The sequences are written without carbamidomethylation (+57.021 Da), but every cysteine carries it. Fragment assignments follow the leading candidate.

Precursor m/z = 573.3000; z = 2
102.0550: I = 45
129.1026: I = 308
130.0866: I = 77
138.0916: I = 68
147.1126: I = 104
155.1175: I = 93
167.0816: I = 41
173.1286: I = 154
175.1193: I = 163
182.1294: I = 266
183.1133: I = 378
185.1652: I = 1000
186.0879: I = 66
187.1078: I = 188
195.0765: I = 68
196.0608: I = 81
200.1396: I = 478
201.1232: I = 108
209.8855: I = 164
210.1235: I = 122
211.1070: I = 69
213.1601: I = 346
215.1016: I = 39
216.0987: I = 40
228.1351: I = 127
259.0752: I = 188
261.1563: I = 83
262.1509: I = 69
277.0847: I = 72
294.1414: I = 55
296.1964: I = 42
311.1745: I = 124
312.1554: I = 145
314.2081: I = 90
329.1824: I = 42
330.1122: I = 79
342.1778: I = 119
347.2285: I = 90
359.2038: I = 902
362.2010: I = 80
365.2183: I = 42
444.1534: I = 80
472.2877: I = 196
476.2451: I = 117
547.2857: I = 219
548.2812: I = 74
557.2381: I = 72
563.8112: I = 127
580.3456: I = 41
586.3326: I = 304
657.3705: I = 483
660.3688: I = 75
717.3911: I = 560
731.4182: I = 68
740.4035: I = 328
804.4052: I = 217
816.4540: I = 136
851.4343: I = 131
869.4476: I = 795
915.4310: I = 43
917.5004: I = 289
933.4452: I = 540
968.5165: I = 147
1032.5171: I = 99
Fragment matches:
185.1652: a2
359.2038: y3
869.4476: y8-CH4SO
933.4452: y8
657.3705: y6
213.1601: b2
740.4035: y7-CH4SO
586.3326: y5
804.4052: y7
472.2877: y4
175.1193: y1
968.5165: y9-CH4SO
342.1778: y3-NH3
1032.5171: y9
314.2081: a3
262.1509: y2
102.0550: E immonium
915.4310: y8-H2O
Leading candidate: IVEM(+15.99)ANIPSR
P(correct): 0.99
PTMs: oxidation on M4; Calculated mass: 1144.5910 Da; Share of listed intensity explained: 49%; Bond coverage: 9 of 9; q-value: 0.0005; Source protein: Large ribosomal subunit protein uL10 (rplJ, Q18CE8); Residues: 124-133
Another precursor seems to contribute: QVTVGLANTNK [z=2] - y1 147.1126, b2 228.1351, y2 261.1563, b3 329.1824, y3 362.2010, y4 476.2451, y5 547.2857, y6 660.3688, y7 717.3911, y8 816.4540, y9 917.5004

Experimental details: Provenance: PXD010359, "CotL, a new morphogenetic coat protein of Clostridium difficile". Sample from Clostridioides difficile 630. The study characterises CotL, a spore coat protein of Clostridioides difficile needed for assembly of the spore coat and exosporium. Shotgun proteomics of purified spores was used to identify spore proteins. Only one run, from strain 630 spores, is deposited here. Enzyme: trypsin. MS instrument: Q Exactive HF | fragmentation: HCD.